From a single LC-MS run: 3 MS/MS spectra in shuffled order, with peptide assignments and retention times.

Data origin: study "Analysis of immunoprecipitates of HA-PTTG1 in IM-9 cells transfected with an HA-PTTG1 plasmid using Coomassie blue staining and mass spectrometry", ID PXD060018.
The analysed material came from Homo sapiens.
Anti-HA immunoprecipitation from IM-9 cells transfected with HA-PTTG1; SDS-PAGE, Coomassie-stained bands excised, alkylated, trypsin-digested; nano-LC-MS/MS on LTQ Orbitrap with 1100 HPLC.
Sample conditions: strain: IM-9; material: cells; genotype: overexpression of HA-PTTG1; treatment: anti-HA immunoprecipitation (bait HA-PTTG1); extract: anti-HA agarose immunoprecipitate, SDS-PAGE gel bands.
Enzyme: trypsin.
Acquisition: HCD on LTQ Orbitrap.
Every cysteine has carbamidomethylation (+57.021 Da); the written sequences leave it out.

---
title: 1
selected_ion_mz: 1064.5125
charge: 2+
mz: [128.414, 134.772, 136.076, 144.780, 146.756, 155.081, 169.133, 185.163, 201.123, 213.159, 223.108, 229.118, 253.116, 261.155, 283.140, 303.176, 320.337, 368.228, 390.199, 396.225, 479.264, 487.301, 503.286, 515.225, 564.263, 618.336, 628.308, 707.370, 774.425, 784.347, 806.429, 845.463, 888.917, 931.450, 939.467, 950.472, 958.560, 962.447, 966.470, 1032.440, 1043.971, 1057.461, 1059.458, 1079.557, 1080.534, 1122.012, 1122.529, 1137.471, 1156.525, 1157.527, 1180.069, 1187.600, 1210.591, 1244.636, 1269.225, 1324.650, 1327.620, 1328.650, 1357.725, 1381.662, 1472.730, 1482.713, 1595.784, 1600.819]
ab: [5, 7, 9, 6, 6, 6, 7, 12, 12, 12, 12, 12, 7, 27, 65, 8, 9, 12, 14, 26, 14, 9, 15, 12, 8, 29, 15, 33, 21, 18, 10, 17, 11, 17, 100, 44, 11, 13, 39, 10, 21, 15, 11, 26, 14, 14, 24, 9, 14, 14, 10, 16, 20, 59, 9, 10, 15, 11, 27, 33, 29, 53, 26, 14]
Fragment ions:
- y3 +GGK, 261.155
- y4 +E, 390.199
- y5 +L, 503.286
- y7 +GF, 707.370
- y8 +V, 806.429
- y9 +C, 966.470
- y10 +I, 1079.557
- y11 +M, 1210.591
- y12 +N, 1324.650
- y13 +G, 1381.662
- y14 +T, 1482.713
- y15 +I, 1595.784
- y18²⁺ +PGQ, 939.467
- b5-H2O, 515.225
- b6-H2O, 628.308
- b10-NH3, 1032.440
- a2, 223.108
- PGQ internal, 283.140
- PGQI internal, 396.225
- imm. Y, 136.076
First choice: SYPGQITGNMICVGFLEGGK
Chance of being right: 0.99
Not ruled out: none
Elution time: 96.1 minutes

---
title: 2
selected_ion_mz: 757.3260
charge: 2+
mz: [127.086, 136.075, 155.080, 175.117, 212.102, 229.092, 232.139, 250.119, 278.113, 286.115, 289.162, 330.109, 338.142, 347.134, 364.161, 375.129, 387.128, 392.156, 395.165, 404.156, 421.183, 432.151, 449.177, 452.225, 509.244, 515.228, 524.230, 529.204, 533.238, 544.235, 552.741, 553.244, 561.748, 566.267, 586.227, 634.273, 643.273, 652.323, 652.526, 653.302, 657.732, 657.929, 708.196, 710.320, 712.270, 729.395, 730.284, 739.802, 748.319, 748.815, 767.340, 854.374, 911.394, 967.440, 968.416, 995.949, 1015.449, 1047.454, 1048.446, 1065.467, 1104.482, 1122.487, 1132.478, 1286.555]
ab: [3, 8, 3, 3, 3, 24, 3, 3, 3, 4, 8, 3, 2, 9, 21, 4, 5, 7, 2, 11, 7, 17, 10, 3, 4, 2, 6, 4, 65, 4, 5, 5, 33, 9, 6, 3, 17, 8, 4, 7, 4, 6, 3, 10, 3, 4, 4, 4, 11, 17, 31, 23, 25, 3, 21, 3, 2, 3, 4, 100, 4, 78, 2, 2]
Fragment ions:
- y1 +R, 175.117
- y2 +G, 232.139
- y3 +G, 289.162
- y4 +Y, 452.225
- y5 +G, 509.244
- y6 +G, 566.267
- y7 +S, 653.302
- y8 +G, 710.320
- y9 +G, 767.340
- y10 +S, 854.374
- y11 +G, 911.394
- y12 +G, 968.416
- y13 +P, 1065.467
- y13²⁺, 533.238
- y14 +G, 1122.487
- y14²⁺, 561.748
- b3 +GGN, 229.092
- b4 +Y, 392.156
- b5 +G, 449.177
- y13-H2O, 1047.454
- y13-NH3, 1048.446
- y13-H2O²⁺, 524.230
- y14-H2O, 1104.482
- y14-H2O²⁺, 552.741
- y15-H2O²⁺, 634.273
- b4-NH3, 375.129
- b5-NH3, 432.151
- b6-NH3, 529.204
- b7-NH3, 586.227
- b9-NH3, 730.284
- a4, 364.161
- a5, 421.183
- precursor-H2O²⁺, 748.319
- precursor-NH3²⁺, 748.815
- GP-CO internal, 127.086
- GP internal, 155.080
- GPG internal, 212.102
- NY-CO internal, 250.119
- NY internal, 278.113
- imm. Y, 136.075
- y14-H2O²⁺ 13C, 553.244
First choice: GGNYGPGGSGGSGGYGGR
Chance of being right: 0.99
Not ruled out: none
Elution time: 13.9 minutes

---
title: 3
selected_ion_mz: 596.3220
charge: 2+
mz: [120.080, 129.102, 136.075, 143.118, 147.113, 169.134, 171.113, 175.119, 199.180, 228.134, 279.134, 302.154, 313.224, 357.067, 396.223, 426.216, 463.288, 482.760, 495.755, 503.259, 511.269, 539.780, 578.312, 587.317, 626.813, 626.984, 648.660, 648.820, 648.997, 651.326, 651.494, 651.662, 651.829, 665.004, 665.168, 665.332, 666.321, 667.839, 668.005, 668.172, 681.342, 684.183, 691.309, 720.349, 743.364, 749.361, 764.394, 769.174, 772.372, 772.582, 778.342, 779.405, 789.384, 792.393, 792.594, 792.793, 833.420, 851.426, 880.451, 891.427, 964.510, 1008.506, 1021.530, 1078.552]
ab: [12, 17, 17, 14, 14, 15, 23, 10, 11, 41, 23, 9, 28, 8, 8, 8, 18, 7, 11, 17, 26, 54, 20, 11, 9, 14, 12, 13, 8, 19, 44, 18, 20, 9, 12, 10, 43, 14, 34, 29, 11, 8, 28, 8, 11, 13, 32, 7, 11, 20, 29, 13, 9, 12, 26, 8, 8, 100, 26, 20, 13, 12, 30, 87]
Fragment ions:
- y1 +K, 147.113
- y4 +TSK, 463.288
- y5 +D, 578.312
- y6 +W, 764.394
- y7 +S, 851.426
- y7²⁺, 426.216
- y8 +L, 964.510
- y8²⁺, 482.760
- y9 +G, 1021.530
- y9²⁺, 511.269
- y10 +G, 1078.552
- y10²⁺, 539.780
- b2 +IG, 171.113
- b3 +G, 228.134
- y1-H2O, 129.102
- y7-H2O, 833.420
- a2, 143.118
- precursor-H2O²⁺, 587.317
First choice: IGGLSWDTSKK
Chance of being right: 0.99
Not ruled out: none
Elution time: 30.9 minutes